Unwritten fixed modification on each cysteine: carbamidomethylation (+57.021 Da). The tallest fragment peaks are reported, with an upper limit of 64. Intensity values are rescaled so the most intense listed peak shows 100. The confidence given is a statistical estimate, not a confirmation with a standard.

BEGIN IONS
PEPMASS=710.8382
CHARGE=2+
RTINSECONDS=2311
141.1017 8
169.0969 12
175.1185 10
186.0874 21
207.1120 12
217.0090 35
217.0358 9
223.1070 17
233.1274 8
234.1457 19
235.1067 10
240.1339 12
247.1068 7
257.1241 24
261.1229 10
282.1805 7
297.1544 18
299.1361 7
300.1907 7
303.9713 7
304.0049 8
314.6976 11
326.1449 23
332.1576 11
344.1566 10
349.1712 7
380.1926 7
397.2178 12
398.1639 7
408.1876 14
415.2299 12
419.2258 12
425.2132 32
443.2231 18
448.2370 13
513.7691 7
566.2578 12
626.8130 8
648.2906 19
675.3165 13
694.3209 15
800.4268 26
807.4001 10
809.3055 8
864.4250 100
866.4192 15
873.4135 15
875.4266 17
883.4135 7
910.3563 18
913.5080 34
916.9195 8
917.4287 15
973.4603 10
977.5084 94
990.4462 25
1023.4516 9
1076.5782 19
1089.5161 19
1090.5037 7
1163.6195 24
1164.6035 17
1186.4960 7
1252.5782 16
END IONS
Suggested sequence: APYVDNISEEQR
Certainty: 90%
Modified residues: none
Formula: C60H93N17O23
Monoisotopic mass: 1419.6630 Da
Matched intensity: 14%
Bond coverage: 7 of 11
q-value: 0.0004
Protein match: Reticulon (RTN1, E1BP30)
Protein positions: 261-272
Cleavage: one end was not made by the enzyme
Order taken from the database: N6-I7, S8-Q11
Peak identities: 990.4462 (y8) | 648.2906 (y5) | 1089.5161 (y9) | 875.4266 (y7) | 1252.5782 (y10) | 675.3165 (y11++) | 169.0969 (b2) | 332.1576 (b3) | 175.1185 (y1) | 141.1017 (a2)

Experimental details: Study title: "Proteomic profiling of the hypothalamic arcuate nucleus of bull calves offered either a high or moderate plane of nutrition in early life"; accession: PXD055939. The sample was prepared from Bos taurus. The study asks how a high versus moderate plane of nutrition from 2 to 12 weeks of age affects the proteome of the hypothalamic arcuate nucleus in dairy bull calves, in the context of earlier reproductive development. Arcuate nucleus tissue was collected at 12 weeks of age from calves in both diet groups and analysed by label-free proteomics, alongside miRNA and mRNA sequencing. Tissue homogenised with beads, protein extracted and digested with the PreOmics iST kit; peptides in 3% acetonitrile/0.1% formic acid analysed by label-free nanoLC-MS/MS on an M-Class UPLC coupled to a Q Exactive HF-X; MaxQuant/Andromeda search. Digestion: trypsin. The fragmentation method was HCD.